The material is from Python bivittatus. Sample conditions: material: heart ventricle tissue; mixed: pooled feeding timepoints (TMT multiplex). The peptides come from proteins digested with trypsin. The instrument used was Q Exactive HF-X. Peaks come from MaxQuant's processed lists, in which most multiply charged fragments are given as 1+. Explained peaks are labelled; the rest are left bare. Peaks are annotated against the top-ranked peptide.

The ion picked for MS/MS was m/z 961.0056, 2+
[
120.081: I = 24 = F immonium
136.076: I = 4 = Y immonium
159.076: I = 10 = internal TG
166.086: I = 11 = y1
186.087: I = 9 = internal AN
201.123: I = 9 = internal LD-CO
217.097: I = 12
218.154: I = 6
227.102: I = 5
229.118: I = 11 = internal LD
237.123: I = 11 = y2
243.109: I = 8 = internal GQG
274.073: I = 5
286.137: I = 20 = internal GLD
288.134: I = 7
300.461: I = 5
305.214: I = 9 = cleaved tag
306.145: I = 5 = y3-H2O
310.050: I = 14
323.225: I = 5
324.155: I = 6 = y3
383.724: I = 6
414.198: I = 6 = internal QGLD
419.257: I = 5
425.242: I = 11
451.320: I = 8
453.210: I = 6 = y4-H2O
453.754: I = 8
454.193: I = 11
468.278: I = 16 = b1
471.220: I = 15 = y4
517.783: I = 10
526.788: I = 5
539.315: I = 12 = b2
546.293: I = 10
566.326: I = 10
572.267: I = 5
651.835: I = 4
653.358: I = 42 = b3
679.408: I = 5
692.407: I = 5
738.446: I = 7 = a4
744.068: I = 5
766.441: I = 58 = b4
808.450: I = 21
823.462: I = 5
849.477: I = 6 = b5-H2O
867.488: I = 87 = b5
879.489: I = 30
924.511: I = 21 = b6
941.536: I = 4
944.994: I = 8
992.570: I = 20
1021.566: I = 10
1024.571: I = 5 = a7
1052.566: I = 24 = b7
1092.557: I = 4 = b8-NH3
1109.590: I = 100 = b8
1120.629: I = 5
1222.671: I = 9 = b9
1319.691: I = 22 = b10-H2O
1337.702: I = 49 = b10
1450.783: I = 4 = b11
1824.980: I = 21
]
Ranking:
#1 (+304.21)-YANLTGQGLDIFSAF (prob. 0.99)
Formula: C83[13C]7H134N18[15N]2O26
Theoretical neutral mass: 1919.9954 Da
Protein match: Myopalladin (MYPN, A0A9F5MU78)
Location: 1326-1340
Observed mass: 1919.997 Da